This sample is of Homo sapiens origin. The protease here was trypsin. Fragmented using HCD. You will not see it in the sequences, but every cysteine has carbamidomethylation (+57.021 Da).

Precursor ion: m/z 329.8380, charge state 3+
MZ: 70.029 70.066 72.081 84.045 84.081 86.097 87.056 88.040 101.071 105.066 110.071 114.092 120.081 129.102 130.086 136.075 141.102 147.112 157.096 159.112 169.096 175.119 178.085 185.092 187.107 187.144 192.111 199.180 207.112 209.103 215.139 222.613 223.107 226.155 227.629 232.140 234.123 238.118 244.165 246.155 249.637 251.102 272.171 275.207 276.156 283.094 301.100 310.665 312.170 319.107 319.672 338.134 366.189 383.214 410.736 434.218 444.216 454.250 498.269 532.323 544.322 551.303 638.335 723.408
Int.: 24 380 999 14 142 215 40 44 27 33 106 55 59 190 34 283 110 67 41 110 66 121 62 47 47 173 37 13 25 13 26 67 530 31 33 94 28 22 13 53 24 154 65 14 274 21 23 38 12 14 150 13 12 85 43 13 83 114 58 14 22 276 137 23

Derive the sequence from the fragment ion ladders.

Precursor m/z 329.8380, charge 3+, neutral mass 986.492 Da.

y ladder from the C-terminus, baseline water + proton = 19.018:
y1 175.119: +156.101 = R
y2 246.155: +71.036 = A
y3 383.214: +137.059 = H
y4 454.250: +71.036 = A
y5 551.303: +97.053 = P
y6 638.335: +87.032 = S
From the last y ion up to MH+: 349.16 = a gap, not read here

These singly charged ions give only part of the sequence: [gap 349.16]SPAHAR.

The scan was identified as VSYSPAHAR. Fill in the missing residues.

The gap of 349.16 is VSY, calculated 349.164.
Total: 986.493 Da calculated, 986.492 Da from the precursor.

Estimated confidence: firm, 99%
Interpreted peaks: 72.081 Imm-V; 223.107 internal-SY-CO; 70.066 Imm-P; 136.075 Imm-Y; 551.303 y5; 276.156 y5++; 251.102 internal-SY; 319.672 y6++; 638.335 y6; 175.119 y1; 454.250 y4; 159.112 a2; 110.071 Imm-H; 383.214 y3; 169.096 b2-H2O; 246.155 y2; 185.092 internal-SP; 187.107 b2; 157.096 internal-SP-CO; 310.665 y6-H2O++; 192.111 y3++; 227.629 y4++; 209.103 internal-AH; 338.134 internal-SYS; 366.189 y3-NH3